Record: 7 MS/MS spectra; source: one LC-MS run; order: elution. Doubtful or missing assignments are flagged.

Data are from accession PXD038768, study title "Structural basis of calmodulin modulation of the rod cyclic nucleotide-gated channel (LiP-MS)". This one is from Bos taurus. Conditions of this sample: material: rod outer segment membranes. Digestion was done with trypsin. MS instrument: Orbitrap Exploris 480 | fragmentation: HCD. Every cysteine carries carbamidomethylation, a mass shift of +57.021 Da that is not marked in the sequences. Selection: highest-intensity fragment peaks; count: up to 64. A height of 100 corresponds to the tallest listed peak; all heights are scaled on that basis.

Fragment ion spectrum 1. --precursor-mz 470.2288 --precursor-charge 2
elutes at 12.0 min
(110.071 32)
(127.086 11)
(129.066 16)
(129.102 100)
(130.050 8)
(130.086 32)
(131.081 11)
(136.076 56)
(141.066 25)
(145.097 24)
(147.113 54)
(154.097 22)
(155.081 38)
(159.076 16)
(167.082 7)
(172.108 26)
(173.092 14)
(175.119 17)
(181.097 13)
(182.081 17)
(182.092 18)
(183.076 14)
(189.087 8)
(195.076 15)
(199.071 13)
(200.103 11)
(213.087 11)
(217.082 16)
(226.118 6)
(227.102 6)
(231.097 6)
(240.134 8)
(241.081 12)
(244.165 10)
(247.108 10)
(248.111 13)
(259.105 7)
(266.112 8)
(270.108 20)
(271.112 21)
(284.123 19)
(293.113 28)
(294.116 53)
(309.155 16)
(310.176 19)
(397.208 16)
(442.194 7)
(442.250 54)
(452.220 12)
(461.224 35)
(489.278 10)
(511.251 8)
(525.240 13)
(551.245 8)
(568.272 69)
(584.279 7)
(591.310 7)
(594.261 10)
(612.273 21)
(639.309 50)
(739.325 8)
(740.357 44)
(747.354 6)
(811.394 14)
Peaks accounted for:
147.113: y1
310.176: y2
397.208: y3
511.251: y4
568.272: y5
639.309: y6
740.357: y7
811.394: y8
200.103: b2
129.102: y1-H2O
130.086: y1-NH3
551.245: y5-NH3
182.092: b2-H2O
183.076: b2-NH3
284.123: b3-NH3
525.240: b6-H2O
612.273: b7-H2O
172.108: a2
461.224: prec-H2O(2+)
129.066: int(AG)
145.097: int(AT-CO)
155.081: int(AT-H2O)
173.092: int(AT)
259.105: int(GNS)
136.076: imm Y
Candidate sequences:
1) QATAGNSYK [confident, 99%]
Calculated monoisotopic mass: 938.4458 Da; Share of listed intensity explained: 56%; Measured neutral mass: 938.443 Da

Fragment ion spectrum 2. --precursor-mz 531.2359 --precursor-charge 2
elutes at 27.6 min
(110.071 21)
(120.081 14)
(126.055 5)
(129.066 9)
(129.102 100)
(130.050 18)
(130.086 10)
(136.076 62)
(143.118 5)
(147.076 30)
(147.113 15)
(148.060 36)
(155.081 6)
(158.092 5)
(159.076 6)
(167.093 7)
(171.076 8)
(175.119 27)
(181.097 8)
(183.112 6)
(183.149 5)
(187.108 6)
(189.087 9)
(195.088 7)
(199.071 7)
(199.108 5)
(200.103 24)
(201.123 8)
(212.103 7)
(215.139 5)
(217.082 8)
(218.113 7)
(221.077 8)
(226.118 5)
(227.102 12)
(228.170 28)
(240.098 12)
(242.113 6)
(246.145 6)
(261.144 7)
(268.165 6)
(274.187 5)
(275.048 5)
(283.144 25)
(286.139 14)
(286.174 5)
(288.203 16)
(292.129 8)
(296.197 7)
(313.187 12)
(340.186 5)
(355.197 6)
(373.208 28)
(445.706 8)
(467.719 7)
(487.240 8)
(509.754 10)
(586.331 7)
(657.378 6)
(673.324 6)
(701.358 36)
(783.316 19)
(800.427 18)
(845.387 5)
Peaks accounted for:
148.060: y1
261.144: y2
487.240: y4
845.387: y7
217.082: b2
130.050: y1-H2O
199.071: b2-H2O
783.316: b7-H2O
189.087: a2
Candidate sequences:
1) ESDDKPEIE [leaning, 70%]
2) something else [doubtful, 30%]
Measured neutral mass: 1060.457 Da

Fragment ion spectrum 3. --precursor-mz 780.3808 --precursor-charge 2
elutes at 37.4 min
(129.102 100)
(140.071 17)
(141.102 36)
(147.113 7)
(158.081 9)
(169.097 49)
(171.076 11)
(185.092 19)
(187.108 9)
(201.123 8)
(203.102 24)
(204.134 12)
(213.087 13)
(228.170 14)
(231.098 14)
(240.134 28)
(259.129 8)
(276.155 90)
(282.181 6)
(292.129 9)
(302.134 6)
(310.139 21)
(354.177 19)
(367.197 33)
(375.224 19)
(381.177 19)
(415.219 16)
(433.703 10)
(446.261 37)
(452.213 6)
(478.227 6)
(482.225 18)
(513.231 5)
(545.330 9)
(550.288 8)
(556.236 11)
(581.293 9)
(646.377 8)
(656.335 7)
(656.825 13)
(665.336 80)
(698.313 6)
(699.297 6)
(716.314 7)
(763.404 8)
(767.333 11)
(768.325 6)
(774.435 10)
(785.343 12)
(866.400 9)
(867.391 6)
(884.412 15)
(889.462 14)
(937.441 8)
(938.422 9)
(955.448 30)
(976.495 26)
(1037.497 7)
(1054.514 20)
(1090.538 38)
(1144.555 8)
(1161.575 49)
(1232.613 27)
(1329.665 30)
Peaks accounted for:
276.155: y2
375.224: y3
446.261: y4
545.330: y5
646.377: y6
774.435: y7
889.462: y8
976.495: y9
1090.538: y10
1161.575: y11
581.293: y11(2+)
1232.613: y12
1329.665: y13
665.336: y13(2+)
231.098: b2
259.129: y2-NH3
1144.555: y11-NH3
656.335: y13-H2O(2+)
656.825: y13-NH3(2+)
213.087: b2-H2O
310.139: b3-H2O
381.177: b4-H2O
452.213: b5-H2O
203.102: a2
141.102: int(PA-CO)
169.097: int(PA)
201.123: int(TV)
228.170: int(VK)
240.134: int(PAA)
354.177: int(PAAN)
556.236: int(PAANSD)
Candidate sequences:
1) ETPAANSDQTVAVKE [confident, 99%]
Calculated monoisotopic mass: 1558.7475 Da; Share of listed intensity explained: 62%; Measured neutral mass: 1558.747 Da

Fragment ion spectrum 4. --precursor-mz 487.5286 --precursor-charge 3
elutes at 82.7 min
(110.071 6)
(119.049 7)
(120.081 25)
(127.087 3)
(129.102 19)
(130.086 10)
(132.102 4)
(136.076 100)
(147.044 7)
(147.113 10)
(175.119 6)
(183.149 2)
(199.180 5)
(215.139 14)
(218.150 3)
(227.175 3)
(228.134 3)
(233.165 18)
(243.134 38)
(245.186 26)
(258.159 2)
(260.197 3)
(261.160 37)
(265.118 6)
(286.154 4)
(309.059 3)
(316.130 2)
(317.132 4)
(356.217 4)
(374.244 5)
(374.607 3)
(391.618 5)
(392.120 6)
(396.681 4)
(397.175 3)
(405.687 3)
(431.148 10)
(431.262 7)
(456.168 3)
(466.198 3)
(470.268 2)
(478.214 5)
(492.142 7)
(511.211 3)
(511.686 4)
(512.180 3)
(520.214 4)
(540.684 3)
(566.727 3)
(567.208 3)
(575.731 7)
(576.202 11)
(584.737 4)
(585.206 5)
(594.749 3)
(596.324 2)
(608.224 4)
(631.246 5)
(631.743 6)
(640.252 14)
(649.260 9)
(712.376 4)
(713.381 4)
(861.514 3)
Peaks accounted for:
147.113: y1
218.150: y2
396.681: y6(2+)
520.214: y8(2+)
584.737: y9(2+)
649.260: y10(2+)
129.102: y1-H2O
130.086: y1-NH3
511.211: y8-H2O(2+)
575.731: y9-H2O(2+)
640.252: y10-H2O(2+)
265.118: a2
120.081: imm F
136.076: imm Y
Candidate sequences:
1) YEECSFEFIAK and a calcium ion in place of two protons (+37.947 Da), position not fixed by the fragments [fairly confident, 90%]
Measured neutral mass: 1459.564 Da

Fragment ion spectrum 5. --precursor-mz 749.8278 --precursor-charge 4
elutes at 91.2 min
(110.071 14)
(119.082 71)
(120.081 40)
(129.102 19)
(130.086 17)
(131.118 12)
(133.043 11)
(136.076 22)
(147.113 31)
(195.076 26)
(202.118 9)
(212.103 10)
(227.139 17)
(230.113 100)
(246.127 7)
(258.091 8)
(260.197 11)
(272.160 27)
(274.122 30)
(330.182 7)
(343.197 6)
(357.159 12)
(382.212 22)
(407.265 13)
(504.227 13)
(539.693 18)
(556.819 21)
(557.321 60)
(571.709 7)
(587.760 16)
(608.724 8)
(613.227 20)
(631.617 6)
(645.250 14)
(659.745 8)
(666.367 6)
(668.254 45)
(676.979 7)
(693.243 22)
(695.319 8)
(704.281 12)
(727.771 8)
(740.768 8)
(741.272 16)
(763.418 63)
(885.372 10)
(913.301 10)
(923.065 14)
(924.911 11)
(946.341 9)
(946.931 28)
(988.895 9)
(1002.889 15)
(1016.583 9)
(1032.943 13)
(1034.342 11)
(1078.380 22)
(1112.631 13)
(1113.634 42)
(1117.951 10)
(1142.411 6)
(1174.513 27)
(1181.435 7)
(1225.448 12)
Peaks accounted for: nothing assigned
Candidate sequences: unidentified
Measured neutral mass: 2995.282 Da

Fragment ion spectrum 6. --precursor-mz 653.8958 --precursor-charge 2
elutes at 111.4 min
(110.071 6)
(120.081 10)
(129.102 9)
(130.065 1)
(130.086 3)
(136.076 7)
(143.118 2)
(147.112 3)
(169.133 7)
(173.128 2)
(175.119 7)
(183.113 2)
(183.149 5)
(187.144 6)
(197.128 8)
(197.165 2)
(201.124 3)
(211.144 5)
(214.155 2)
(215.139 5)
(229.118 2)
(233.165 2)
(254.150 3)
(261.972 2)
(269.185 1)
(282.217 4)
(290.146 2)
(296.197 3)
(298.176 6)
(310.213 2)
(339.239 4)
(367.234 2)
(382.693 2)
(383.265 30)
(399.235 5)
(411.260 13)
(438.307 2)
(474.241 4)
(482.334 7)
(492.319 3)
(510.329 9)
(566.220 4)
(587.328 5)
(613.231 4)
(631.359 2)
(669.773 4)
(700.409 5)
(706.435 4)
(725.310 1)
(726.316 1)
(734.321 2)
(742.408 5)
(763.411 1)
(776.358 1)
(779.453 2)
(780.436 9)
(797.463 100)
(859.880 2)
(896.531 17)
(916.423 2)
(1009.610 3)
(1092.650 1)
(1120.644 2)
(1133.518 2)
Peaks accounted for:
175.119: y1
474.241: y4
587.328: y5
700.409: y6
797.463: y7
399.235: y7(2+)
896.531: y8
1009.610: y9
1092.650: y10
215.139: b2
298.176: b3
411.260: b4
510.329: b5
780.436: y7-NH3
197.128: b2-H2O
492.319: b5-H2O
187.144: a2
383.265: a4
482.334: a5
183.149: int(PL-CO)
211.144: int(PL)
296.197: int(T(-18.01)LV)
310.213: int(LT(-18.01)L)
Candidate sequences:
1) TLT(-18.01)LVPLLANNR [fairly confident, 85%]
2) something else [doubtful, 15%]
Calculated monoisotopic mass: 1305.7769 Da; Share of listed intensity explained: 68%; Measured neutral mass: 1305.777 Da

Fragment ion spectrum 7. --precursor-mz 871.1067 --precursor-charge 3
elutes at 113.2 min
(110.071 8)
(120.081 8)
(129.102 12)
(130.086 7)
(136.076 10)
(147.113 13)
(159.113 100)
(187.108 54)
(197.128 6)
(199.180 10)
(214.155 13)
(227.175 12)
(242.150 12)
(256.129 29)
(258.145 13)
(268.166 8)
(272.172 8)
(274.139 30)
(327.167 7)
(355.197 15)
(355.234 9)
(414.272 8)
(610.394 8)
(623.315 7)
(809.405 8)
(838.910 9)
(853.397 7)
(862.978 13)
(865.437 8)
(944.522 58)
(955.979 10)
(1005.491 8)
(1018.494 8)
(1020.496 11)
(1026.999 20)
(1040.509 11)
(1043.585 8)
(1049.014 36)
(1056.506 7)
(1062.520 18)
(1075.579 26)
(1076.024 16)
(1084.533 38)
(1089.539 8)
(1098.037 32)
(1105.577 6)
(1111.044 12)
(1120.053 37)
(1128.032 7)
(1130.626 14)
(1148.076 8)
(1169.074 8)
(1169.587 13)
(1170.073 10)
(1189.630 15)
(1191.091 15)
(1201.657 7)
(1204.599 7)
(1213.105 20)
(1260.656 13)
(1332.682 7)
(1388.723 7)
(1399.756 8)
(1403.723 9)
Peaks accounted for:
147.113: y1
414.272: y4
610.394: y6
1020.496: y19(2+)
1049.014: y20(2+)
1084.533: y21(2+)
1120.053: y22(2+)
1169.587: y23(2+)
1213.105: y24(2+)
187.108: b2
274.139: b3
129.102: y1-H2O
130.086: y1-NH3
1040.509: y20-NH3(2+)
1076.024: y21-NH3(2+)
1111.044: y22-H2O(2+)
1204.599: y24-NH3(2+)
256.129: b3-H2O
355.197: b4-H2O
159.113: a2
865.437: prec-NH3(3+)
197.128: int(PV)
214.155: int(LQ-CO)
242.150: int(LQ)
258.145: int(SVA)
268.166: int(GPI)
Candidate sequences:
1) SVSVAAGETATLQCTVTSLSPVGPIK plus a potassium ion in place of a proton (+37.956 Da), site not determined [tentative, 40%]
2) something else [tentative, 60%]
Measured neutral mass: 2610.298 Da